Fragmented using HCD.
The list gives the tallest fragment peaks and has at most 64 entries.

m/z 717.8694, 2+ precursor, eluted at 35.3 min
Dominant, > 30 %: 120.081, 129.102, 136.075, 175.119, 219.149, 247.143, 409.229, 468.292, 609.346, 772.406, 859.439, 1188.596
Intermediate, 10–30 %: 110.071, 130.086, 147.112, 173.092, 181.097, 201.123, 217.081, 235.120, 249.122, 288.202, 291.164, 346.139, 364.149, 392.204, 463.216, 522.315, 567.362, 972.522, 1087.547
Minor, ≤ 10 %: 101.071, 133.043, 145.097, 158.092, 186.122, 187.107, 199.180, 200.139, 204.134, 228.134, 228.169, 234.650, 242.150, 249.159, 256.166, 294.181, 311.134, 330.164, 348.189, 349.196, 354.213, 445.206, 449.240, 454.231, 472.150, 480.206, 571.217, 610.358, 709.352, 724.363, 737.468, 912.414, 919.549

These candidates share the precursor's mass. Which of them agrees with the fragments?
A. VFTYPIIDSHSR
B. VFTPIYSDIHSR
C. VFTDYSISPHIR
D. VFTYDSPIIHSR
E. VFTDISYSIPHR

Choice E, VFTDISYSIPHR.

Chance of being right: 99%
Peak identities:
| m/z | ion |
|---|---|
| 175.119 | y1 |
| 409.229 | y3 |
| 522.315 | y4 |
| 609.346 | y5 |
| 772.406 | y6 |
| 859.439 | y7 |
| 972.522 | y8 |
| 1087.547 | y9 |
| 1188.596 | y10 |
| 247.143 | b2 |
| 348.189 | b3 |
| 463.216 | b4 |
| 158.092 | y1-NH3 |
| 392.204 | y3-NH3 |
| 445.206 | b4-H2O |
| 219.149 | a2 |
| 709.352 | precursor-NH3^2 |
| 201.123 | internal IS |
| 217.081 | internal TD |
| 235.120 | internal PH |
| 249.122 | internal FT |
| 330.164 | internal TDI |
| 346.139 | internal FTD-H2O |
| 364.149 | internal FTD |
| 110.071 | H immonium |
| 120.081 | F immonium |
| 136.075 | Y immonium |